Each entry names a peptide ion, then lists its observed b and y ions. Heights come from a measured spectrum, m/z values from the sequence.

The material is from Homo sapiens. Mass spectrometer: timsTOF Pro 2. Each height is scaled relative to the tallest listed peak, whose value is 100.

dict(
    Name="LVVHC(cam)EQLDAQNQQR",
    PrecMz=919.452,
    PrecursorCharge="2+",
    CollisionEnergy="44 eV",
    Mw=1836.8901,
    msms=[(303.178,52,"y2"),(545.279,48,"y4"),(609.318,21,"b5"),(738.360,31,"b6"),(744.375,44,"y6"),(859.402,92,"y7"),(866.419,56,"b7"),(972.486,59,"y8"),(979.503,31,"b8"),(1094.530,32,"b9"),(1100.544,100,"y9"),(1229.587,44,"y10")]
)

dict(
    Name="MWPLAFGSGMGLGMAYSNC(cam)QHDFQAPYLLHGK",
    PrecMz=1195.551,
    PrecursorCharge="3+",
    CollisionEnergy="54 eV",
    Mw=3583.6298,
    msms=[(318.127,17,"b2"),(341.193,96,"y3"),(415.180,87,"b3"),(528.264,76,"b4"),(567.361,100,"y5"),(599.301,6,"b5"),(730.425,32,"y6"),(746.369,34,"b6"),(827.477,75,"y7"),(857.412,32,"y14++"),(898.515,58,"y8"),(957.949,39,"y16++"),(1026.573,49,"y9"),(1075.000,6,"y18++"),(1169.031,73,"y20++"),(1225.573,82,"y21++"),(1288.668,58,"y11"),(1319.604,58,"y23++"),(1420.141,85,"y26++"),(1425.727,38,"y12")]
)

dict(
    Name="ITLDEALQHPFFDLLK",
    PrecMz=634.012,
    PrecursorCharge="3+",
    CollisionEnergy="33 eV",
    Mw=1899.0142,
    msms=[(260.197,66,"y2"),(488.308,28,"y4"),(572.811,100,"y9++"),(633.330,54,"b11++"),(635.376,26,"y5"),(643.330,55,"b6"),(664.872,44,"y11++"),(729.393,69,"y12++"),(782.445,38,"y6"),(786.906,76,"y13++"),(843.448,66,"y14++"),(879.497,82,"y7"),(893.972,59,"y15++"),(1016.556,31,"y8"),(1144.615,24,"y9")]
)

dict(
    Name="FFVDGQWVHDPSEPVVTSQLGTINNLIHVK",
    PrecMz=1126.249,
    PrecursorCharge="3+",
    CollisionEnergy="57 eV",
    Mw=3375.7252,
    msms=[(383.240,24,"y3"),(554.827,36,"y10++"),(769.438,50,"y14++"),(818.973,57,"y15++"),(821.370,86,"b14++"),(837.494,32,"y7"),(870.904,49,"b15++"),(880.399,48,"b7"),(920.439,65,"b16++"),(950.578,64,"y8"),(970.963,62,"b17++"),(1014.479,100,"b18++"),(1108.647,55,"y10"),(1116.526,31,"b9"),(1221.731,47,"y11"),(1537.870,27,"y14"),(1544.680,47,"b13")]
)

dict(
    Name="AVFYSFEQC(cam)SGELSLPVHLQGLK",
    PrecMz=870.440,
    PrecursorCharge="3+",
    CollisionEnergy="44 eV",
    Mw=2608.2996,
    msms=[(446.274,77,"y8++"),(568.277,67,"b5"),(602.874,100,"y11++"),(695.420,90,"y6"),(715.345,45,"b6"),(891.541,86,"y8"),(1004.625,46,"y9"),(1021.522,98,"y18++"),(1065.038,23,"y19++"),(1091.657,24,"y10"),(1146.570,39,"y20++"),(1147.052,84,"b20++"),(1220.104,87,"y21++"),(1269.639,55,"y22++")]
)

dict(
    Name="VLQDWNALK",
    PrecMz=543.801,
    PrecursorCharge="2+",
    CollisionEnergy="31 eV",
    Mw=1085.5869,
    msms=[(445.277,40,"y4"),(456.245,19,"b4"),(631.356,24,"y5"),(746.383,18,"y6"),(827.405,18,"b7"),(874.442,100,"y7"),(987.526,34,"y8")]
)

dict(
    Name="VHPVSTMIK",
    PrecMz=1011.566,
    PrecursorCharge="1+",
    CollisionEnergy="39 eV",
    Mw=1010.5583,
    msms=[(391.237,37,"y3"),(433.256,36,"b4"),(492.285,23,"y4"),(520.288,72,"b5"),(579.317,15,"y5"),(621.336,22,"b6"),(678.385,25,"y6"),(752.376,35,"b7"),(775.438,100,"y7"),(865.460,33,"b8"),(912.497,24,"y8")]
)

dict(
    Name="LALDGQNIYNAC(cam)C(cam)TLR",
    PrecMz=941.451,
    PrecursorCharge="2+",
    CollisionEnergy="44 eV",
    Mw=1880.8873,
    msms=[(413.239,72,"b4"),(470.261,42,"b5"),(549.281,69,"y4"),(598.320,57,"b6"),(709.312,77,"y5"),(712.362,100,"b7"),(780.349,27,"y6"),(825.446,71,"b8"),(894.392,71,"y7"),(988.510,48,"b9"),(1057.455,12,"y8"),(1102.553,55,"b10"),(1170.539,39,"y9"),(1284.582,86,"y10"),(1594.699,29,"b14")]
)

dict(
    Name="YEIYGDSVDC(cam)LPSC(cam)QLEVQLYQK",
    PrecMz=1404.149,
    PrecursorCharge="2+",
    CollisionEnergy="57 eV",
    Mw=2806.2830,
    msms=[(275.171,58,"y2"),(438.235,67,"y3"),(626.282,36,"b5"),(679.377,39,"y5"),(907.488,100,"y7"),(927.409,43,"b8"),(1042.436,33,"b9"),(1315.551,39,"b11"),(1395.694,6,"y11"),(1492.746,12,"y12")]
)

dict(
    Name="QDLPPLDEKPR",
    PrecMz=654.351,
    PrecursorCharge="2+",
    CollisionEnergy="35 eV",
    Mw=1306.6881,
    msms=[(272.172,14,"y2"),(357.177,52,"b3"),(644.336,66,"y5"),(854.473,100,"y7"),(951.526,64,"y8"),(1133.584,57,"b10"),(1179.637,14,"y10")]
)

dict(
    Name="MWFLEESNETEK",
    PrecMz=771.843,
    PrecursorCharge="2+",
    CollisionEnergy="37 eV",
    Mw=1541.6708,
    msms=[(318.127,54,"b2"),(377.203,51,"y3"),(465.195,66,"b3"),(506.246,30,"y4"),(578.280,46,"b4"),(620.289,25,"y5"),(707.321,43,"y6"),(707.322,43,"b5"),(836.363,60,"y7"),(836.365,36,"b6"),(965.406,100,"y8"),(1078.490,79,"y9"),(1166.482,43,"b9"),(1225.558,32,"y10")]
)

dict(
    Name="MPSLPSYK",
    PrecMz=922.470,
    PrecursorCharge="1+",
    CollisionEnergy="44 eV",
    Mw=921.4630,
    msms=[(494.261,100,"y4"),(607.345,84,"y5"),(613.301,28,"b6"),(694.377,39,"y6"),(776.365,40,"b7"),(791.430,42,"y7")]
)

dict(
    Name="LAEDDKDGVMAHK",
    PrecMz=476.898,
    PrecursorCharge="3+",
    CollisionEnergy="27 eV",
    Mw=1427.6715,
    msms=[(443.234,53,"y8++"),(486.249,100,"y4"),(622.782,85,"y11++"),(642.339,84,"y6"),(658.301,90,"y12++"),(757.366,90,"y7"),(885.461,49,"y8"),(1074.477,79,"b10")]
)